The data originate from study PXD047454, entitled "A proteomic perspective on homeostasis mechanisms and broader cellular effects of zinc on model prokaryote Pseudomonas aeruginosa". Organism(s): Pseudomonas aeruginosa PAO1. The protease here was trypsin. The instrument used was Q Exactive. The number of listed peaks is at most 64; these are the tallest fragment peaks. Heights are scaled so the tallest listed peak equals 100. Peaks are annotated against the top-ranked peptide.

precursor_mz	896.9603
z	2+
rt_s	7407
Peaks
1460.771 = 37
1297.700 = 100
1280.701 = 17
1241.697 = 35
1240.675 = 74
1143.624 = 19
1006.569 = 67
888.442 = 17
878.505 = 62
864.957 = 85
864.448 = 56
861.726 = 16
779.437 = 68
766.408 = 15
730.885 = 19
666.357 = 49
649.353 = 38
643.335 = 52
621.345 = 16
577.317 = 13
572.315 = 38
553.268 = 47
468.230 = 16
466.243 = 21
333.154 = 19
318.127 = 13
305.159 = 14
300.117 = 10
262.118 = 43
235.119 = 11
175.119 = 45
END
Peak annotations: 175.12 y1; 466.24 y3; 553.27 y4; 666.36 y5; 779.44 y6; 878.51 y7; 1006.57 y8; 1143.62 y9; 572.32 y9²⁺; 1240.68 y10; 1297.70 y11; 649.35 y11²⁺; 1460.77 y12; 730.89 y12²⁺; 766.41 y13²⁺; 262.12 b3; 333.15 b4; 305.16 a4; 888.44 precursor-NH3²⁺; 235.12 int. PH
First choice: GGFAYGPHQVLLSYQR 0.99
PTMs: none
Formula: C83H121N23O22
Theoretical neutral mass: 1791.9057 Da
Error: +0.2 ppm
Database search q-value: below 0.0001
Protein: Tyrosine porin OpdT (opdT, Q9I0X7)
Species: Pseudomonas aeruginosa
Neutral mass: 1791.906 Da
Stretches of unproven order: G1-F3, Y14-Q15